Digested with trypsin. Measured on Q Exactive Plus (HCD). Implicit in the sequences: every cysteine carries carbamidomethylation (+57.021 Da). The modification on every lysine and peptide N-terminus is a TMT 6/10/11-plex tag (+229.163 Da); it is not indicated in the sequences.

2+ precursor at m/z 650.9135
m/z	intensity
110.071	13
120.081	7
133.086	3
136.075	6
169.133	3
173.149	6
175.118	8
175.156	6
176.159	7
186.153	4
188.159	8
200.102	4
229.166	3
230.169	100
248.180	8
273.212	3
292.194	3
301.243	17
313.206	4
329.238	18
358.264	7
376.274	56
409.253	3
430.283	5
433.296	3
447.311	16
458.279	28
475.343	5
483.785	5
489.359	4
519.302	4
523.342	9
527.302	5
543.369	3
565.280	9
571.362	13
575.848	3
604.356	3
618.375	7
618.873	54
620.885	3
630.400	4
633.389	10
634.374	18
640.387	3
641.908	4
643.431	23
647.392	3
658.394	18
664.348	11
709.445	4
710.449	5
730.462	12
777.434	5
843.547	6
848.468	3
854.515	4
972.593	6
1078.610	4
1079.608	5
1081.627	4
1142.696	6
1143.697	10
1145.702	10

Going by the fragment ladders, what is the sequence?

Precursor record: m/z 650.9135 | charge 2+ | neutral mass 1299.812 Da.

The y ladder begins at 19.018 (water plus a proton) and is read from the C-terminus:
y1 376.274: +357.256 = K(+229.16)
y2 447.311: +71.037 = A
y4 643.431: +196.120 = a gap that could be P + V
y5 730.462: +87.031 = S
y6 843.547: +113.085 = L/I
y7 972.593: +129.046 = E
Going from the last y ion to the whole peptide (MH+): 328.23 = V with the terminal +229.16

b ladder (N-terminus first), start = proton (1.007):
b1 329.238: +328.231 = V with the terminal +229.16
b2 458.279: +129.041 = E
b3 571.362: +113.083 = L/I
b4 658.394: +87.032 = S
b6 854.515: +196.121 = a gap that could be P + V
MH+ minus water minus the last b ion: 428.29 = a gap that could be A + K(+229.16)

Result: VELS<gap 196.121>AK, incomplete where a mass is shown. I and L are not distinguished.

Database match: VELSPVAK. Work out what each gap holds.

196.121 Da is PV, whose residues add up to 196.121.
Whole peptide: calculated 1299.817 Da, measured 1299.812.

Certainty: 0.99
Annotated peaks:
mz,ion
230.169,whole tag
376.274,y1
458.279,b2
643.431,y4
329.238,b1
658.394,b4
301.243,a1
447.311,y2
571.362,b3
730.462,y5
358.264,y1-H2O
843.547,y6
972.593,y7
430.283,a2
641.908,prec-H2O 2+
630.400,a4
854.515,b6
543.369,a3
640.387,b4-H2O